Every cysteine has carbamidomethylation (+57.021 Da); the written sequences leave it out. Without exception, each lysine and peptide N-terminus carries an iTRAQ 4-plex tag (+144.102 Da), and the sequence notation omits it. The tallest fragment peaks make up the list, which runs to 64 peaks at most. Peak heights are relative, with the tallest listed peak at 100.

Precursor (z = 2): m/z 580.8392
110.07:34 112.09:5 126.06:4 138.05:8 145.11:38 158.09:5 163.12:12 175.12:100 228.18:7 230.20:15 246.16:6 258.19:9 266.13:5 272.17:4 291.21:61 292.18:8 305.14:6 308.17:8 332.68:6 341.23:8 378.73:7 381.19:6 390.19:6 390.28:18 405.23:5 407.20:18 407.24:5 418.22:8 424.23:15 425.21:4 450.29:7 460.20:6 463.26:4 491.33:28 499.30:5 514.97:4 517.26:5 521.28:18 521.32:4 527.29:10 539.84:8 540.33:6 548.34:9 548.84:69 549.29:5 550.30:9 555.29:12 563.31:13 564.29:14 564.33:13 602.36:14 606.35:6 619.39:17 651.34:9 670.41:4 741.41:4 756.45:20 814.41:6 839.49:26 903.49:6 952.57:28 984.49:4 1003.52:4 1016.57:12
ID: IM[Oxidation]HQTVK (prob. 99%)
Mods: oxidation on M2; Elemental formula: C45[13C]6H89N13[15N]2O13S; Monoisotopic mass: 1159.6627 Da; Precursor mass error: +1.0 ppm; Bond coverage: 6 of 6; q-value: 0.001; From protein: Hexokinase-1 (Hk1, P17710); Protein positions: 930-936; Measured neutral mass: 1159.664 Da
Annotation: Imm-H = 110.07; intact tag = 145.11; a1 = 230.20; b1 = 258.19; y1 = 291.21; b2-64 = 341.23; y5(2+) = 378.73; y2 = 390.28; b2 = 405.23; y3 = 491.33; parent-64(2+) = 548.84; y4-17 = 602.36; b4-64 = 606.35; y4 = 619.39; y5 = 756.45; y6-64 = 839.49; y6 = 903.49

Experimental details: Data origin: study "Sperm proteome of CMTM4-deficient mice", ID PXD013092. The sample originates from Mus musculus. Cmtm4 knockout mice made by CRISPR-Cas9 show male infertility. Sperm proteins from pooled knockout and wild-type mice were compared by iTRAQ-labelled quantitative proteomics. Conditions of this sample: material: sperm; itraq mix: Cmtm4 knockout and wild type. Proteins were digested with trypsin. Instrument used: Q Exactive.